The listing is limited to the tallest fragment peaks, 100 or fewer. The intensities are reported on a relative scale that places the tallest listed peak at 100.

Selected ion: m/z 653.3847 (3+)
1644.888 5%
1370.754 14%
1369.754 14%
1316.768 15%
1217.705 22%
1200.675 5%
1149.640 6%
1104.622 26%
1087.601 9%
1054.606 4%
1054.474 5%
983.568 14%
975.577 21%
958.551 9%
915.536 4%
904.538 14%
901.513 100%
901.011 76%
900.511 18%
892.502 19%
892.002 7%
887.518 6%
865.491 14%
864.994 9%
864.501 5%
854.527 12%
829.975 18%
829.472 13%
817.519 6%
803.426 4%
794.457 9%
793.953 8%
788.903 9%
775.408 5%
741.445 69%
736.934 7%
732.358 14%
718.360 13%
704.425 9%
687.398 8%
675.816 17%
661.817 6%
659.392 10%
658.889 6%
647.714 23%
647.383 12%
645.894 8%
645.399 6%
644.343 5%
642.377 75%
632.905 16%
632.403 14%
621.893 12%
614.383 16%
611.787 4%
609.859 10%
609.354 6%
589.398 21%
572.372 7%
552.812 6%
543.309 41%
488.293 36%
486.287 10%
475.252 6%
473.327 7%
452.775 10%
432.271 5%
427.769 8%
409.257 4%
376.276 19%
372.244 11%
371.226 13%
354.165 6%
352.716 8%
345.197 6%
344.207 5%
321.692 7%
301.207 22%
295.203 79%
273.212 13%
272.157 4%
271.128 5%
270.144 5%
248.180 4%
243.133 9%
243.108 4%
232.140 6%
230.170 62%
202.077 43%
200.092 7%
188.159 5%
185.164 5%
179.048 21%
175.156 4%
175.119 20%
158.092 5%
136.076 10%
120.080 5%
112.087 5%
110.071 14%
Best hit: [TMT6plex]-AANGVVIEASLDK[TMT6plex]GR [almost certain, 99%]
Molecular formula: C79[13C]8H150N22[15N]2O26
Monoisotopic mass: 1957.1362 Da
Precursor mass error: -2.0 ppm
Share of listed intensity explained: 57%
Backbone bonds with an ion: 14 of 14
From protein: Translation initiation factor IF-2 (infB, A0A411DR33)
Protein positions: 663-677
Measured neutral mass: 1957.132 Da
Annotated peaks: 175.119 (y1); 232.140 (y2); 589.398 (y3); 295.203 (y3^2); 704.425 (y4); 352.716 (y4^2); 409.257 (y5^2); 904.538 (y6); 452.775 (y6^2); 975.577 (y7); 488.293 (y7^2); 1104.622 (y8); 552.812 (y8^2); 1217.705 (y9); 609.354 (y9^2); 1316.768 (y10); 658.889 (y10^2); 736.934 (y12^2); 793.953 (y13^2); 829.472 (y14^2); 301.207 (b1); 372.244 (b2); 486.287 (b3); 543.309 (b4); 642.377 (b5); 741.445 (b6); 854.527 (b7); 983.568 (b8); 1054.606 (b9); 1369.754 (b12); 158.092 (y1-NH3); 572.372 (y3-NH3); 687.398 (y4-NH3); 887.518 (y6-NH3); 958.551 (y7-NH3); 1087.601 (y8-NH3); 1200.675 (y9-NH3); 273.212 (a1); 614.383 (a5); 647.383 (precursor-H2O^3); 647.714 (precursor-NH3^3); 243.108 (internal-ANG); 243.133 (internal-IE); 112.087 (imm R-NH3); 230.170 (whole tag); 794.457 (y13^2 M+1); 829.975 (y14^2 M+1); 1370.754 (b12 M+1)

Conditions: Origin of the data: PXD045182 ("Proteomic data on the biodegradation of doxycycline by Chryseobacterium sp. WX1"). Origin (species): Chryseobacterium sp. P567. The digest was prepared with trypsin. Mass spectrometer: Orbitrap Exploris 480. Fragmentation method: HCD.